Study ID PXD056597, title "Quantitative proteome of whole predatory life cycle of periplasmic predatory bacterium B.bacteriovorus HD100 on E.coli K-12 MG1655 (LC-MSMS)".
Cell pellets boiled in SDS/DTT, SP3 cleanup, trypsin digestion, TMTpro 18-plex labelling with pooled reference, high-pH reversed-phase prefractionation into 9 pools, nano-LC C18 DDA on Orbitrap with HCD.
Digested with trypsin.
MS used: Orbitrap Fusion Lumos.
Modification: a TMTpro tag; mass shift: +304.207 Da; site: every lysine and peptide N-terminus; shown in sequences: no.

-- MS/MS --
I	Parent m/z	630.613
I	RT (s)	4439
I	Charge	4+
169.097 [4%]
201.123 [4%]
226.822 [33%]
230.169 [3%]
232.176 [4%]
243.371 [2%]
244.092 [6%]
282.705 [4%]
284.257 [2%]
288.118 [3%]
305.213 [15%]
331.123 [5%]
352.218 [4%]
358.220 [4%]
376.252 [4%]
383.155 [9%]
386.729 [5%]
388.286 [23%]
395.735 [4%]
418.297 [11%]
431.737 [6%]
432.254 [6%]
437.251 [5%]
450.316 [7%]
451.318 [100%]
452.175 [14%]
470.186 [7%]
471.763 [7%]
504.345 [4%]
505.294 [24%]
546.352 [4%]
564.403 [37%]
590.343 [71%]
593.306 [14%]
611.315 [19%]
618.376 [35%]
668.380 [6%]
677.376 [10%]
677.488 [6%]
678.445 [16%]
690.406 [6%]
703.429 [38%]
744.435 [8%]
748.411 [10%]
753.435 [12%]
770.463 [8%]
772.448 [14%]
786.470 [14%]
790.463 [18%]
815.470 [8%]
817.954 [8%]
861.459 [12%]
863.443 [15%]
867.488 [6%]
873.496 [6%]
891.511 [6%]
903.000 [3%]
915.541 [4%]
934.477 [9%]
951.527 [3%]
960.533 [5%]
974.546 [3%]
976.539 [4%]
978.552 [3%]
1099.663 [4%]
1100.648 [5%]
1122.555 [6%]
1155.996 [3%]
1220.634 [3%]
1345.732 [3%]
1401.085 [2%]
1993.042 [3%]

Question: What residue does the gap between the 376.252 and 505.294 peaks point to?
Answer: The gap is 129.042, which matches glutamate (E), residue mass 129.043.

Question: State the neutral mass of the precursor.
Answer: By the relation M = (m/z − 1.00728) × 4, M is 2518.423 Da.

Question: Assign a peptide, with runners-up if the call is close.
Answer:
  AEIPAVEGLKDNELTVGR	99%

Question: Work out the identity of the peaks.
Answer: whole tag at 305.213; b1+ at 376.252; y4+ at 432.254; b2+ at 505.294; b3+ at 618.376; y9++ at 668.380; y11-H2O++ at 744.435; y11++ at 753.435; b5+ at 786.470; y12++ at 817.954; y13++ at 867.488; y14++ at 903.000; y15++ at 951.527
Probably mixed in: IGDISTSNEMSTADAKEDLIK, charge 5, m/z 630.95; its peaks: y1+ at 451.318; y2+ at 564.403; b3+ at 590.343; y3+ at 677.488; b4+ at 703.429; b5+ at 790.463; b6+ at 891.511